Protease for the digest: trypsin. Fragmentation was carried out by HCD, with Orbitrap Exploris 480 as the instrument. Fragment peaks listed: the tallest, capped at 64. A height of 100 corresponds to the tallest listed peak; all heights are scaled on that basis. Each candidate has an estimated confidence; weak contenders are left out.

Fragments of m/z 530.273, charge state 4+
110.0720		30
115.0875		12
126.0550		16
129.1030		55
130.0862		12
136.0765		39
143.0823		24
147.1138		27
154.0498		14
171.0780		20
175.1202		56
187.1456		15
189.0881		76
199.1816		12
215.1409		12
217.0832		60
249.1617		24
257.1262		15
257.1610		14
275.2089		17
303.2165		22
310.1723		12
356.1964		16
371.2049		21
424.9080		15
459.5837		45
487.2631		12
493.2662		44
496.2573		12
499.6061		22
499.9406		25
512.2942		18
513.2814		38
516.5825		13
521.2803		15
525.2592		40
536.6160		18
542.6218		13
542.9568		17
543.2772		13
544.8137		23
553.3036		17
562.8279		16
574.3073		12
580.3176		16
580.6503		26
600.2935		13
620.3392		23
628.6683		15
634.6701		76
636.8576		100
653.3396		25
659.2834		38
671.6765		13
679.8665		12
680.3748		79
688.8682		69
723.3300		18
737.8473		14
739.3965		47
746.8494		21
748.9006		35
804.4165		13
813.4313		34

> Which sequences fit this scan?
SEYIEHSPSGTSVGRVEKR
Assignment confidence: confident, 99%
Lower-ranked matches: none close

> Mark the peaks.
[(110.0720, "H immonium"), (136.0765, "Y immonium"), (175.1202, "y1"), (189.0881, "a2"), (217.0832, "b2"), (257.1610, "y4-H2O++"), (303.2165, "y2"), (424.9080, "y12+++"), (499.6061, "y14+++"), (499.9406, "y14+++ isotope"), (542.6218, "y15+++"), (542.9568, "y15+++ isotope"), (544.8137, "y10++"), (580.3176, "y16+++"), (580.6503, "y16+++ isotope"), (634.6701, "y17+++"), (636.8576, "y12++"), (680.3748, "y13++"), (748.9006, "y14++"), (804.4165, "y15-H2O++"), (813.4313, "y15++")]

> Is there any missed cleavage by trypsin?
2 left uncut: after R15 and K18.